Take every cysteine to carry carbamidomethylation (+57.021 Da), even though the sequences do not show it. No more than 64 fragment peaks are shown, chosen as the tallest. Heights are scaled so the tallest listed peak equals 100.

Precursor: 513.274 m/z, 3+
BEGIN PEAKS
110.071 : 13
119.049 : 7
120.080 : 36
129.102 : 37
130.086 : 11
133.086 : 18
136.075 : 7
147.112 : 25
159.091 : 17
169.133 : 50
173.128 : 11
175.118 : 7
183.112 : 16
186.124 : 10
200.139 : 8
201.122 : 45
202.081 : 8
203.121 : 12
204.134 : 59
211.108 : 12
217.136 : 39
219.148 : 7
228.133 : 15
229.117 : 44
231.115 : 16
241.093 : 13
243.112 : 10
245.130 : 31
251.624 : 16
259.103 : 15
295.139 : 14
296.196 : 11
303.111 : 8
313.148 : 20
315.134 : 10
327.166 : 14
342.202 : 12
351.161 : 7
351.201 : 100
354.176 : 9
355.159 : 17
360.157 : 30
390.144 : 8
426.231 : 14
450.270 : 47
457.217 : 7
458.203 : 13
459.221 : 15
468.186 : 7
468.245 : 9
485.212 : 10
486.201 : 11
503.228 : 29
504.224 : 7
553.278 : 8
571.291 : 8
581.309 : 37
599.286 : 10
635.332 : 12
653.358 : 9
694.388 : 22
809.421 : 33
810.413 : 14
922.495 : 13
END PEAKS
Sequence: LMGNSLLDLMVFGK, 0.99
Molecular formula: C69H116N16O19S2
Calculated monoisotopic mass: 1536.8044 Da
Protein match: Succinate dehydrogenase/fumarate reductase, flavoprotein subunit (sdhA or nadB, A0A0K2G833)
Protein positions: 461-474
Marked peaks:
* 351.201 = y3+
* 204.134 = y2+
* 450.270 = y4+
* 201.122 = internal SL
* 229.117 = internal LD
* 217.136 = a2+
* 581.309 = y5+
* 129.102 = y1-H2O+
* 120.080 = immonium F
* 809.421 = y7+
* 245.130 = b2+
* 360.157 = internal DLM
* 503.228 = b5+
* 147.112 = y1+
* 694.388 = y6+
* 183.112 = internal SL-H2O
* 231.115 = internal MV
* 259.103 = internal GNS
* 922.495 = y8+
* 241.093 = internal GNS-H2O
* 203.121 = internal MV-CO
* 342.202 = internal LLD
* 130.086 = y1-NH3+
* 173.128 = internal SL-CO
* 486.201 = b5-NH3+
* 186.124 = y2-H2O+
* 599.286 = b6-NH3+
* 485.212 = b5-H2O+
* 390.144 = internal MGNS
* 202.081 = internal NS
* 303.111 = internal MGN

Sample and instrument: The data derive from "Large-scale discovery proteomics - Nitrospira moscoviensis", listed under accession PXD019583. Species: Nitrospira moscoviensis. Sample details: run type: fraction series; strain: M-1; genome: NZ_CP011801.1; material: cells; medium: NOB mineral salts medium with nitrite; setting: membrane bioreactor, steady state; extract: soluble protein fraction, high pH reversed-phase fractionated; fraction: high pH fraction 8. Peptides were generated by digestion with trypsin. Analysis was carried out on Q Exactive.